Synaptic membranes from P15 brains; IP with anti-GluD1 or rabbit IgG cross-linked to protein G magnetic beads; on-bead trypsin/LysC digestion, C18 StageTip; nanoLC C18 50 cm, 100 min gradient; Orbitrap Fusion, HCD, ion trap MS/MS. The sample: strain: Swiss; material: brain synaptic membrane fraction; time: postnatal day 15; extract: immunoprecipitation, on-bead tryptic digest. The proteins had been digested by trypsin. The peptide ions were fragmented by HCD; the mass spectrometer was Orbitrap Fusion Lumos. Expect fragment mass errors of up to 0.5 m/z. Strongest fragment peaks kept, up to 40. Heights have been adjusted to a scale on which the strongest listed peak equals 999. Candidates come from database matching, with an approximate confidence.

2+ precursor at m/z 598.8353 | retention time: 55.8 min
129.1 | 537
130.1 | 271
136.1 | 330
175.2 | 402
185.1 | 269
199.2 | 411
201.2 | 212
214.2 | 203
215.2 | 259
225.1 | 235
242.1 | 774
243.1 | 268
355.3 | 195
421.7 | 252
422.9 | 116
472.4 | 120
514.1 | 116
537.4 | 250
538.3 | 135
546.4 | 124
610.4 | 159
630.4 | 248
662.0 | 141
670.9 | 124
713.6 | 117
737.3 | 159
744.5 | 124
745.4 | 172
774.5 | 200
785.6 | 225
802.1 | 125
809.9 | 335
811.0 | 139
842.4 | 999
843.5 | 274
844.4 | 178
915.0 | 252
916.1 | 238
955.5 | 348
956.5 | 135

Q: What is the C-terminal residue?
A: R, arginine.

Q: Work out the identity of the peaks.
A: 175.2 [y1]; 214.2 [a2]; 225.1 [b2-17]; 242.1 [b2]; 355.3 [b3]; 421.7 [y7^2+]; 630.4 [y5]; 745.4 [y6]; 842.4 [y7]; 843.5 [y7 isotope]; 955.5 [y8]; 956.5 [y8 isotope]

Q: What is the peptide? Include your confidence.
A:
- IQLPDVENLR	almost certain, 99%

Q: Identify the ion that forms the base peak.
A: The peak at m/z 842.4 is the ion y7, which here means the last 7 residues (PDVENLR), charge 1+.